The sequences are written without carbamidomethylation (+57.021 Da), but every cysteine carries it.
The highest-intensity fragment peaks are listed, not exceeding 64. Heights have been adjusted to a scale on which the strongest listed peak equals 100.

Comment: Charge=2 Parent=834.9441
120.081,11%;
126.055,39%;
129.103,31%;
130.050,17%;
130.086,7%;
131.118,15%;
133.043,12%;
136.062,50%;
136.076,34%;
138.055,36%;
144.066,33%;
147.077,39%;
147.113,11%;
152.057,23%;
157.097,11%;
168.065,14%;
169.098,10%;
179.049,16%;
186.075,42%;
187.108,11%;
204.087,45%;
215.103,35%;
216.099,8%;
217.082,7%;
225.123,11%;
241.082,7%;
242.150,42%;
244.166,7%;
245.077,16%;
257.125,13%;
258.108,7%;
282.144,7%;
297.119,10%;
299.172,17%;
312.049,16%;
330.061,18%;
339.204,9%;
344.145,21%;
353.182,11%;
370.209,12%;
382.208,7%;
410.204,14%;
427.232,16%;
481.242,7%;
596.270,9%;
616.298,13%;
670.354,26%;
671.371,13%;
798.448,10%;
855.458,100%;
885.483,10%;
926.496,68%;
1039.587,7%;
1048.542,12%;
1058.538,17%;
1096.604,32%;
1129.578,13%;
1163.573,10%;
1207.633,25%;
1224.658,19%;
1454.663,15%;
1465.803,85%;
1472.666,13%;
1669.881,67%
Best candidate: LQQGIAPS[Glycan:O-HexNAc1]GPAGELK
Confidence: 90%
Theoretical neutral mass: 1667.8730 Da; Precursor mass error: +0.4 ppm; Protein match: Nucleobindin-2 (Nucb2, P81117); Position in protein: 401-415; Residues the ladder does not order: L1-Q2, P7-S8, G9-L14
Interpreted peaks: [(147.113, "y1"), (671.371, "y7"), (855.458, "y9"), (926.496, "y10"), (1039.587, "y11"), (1096.604, "y12"), (1224.658, "y13"), (242.150, "b2"), (370.209, "b3"), (427.232, "b4"), (129.103, "y1-H2O"), (130.086, "y1-NH3"), (1207.633, "y13-NH3"), (225.123, "b2-NH3"), (353.182, "b3-NH3"), (410.204, "b4-NH3"), (138.055, "ox HexNAc fragment"), (144.066, "ox HexNAc fragment"), (168.065, "ox HexNAc-2H2O"), (186.075, "ox HexNAc-H2O"), (204.087, "ox HexNAc"), (1465.803, "Y0"), (169.098, "internal AP"), (257.125, "internal QQ"), (258.108, "internal AGE"), (299.172, "internal QGI"), (339.204, "internal GIAP")]

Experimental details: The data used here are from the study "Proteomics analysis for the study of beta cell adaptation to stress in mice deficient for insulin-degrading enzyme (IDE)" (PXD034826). Taxon: Mus musculus. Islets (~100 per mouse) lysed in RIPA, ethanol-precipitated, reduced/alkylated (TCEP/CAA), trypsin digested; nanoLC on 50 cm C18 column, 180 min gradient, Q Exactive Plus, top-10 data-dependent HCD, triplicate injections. Sample conditions: strain: NOD; material: pancreatic islets. Digested with trypsin. The software merged each recognised isotope cluster into one peak at charge 1.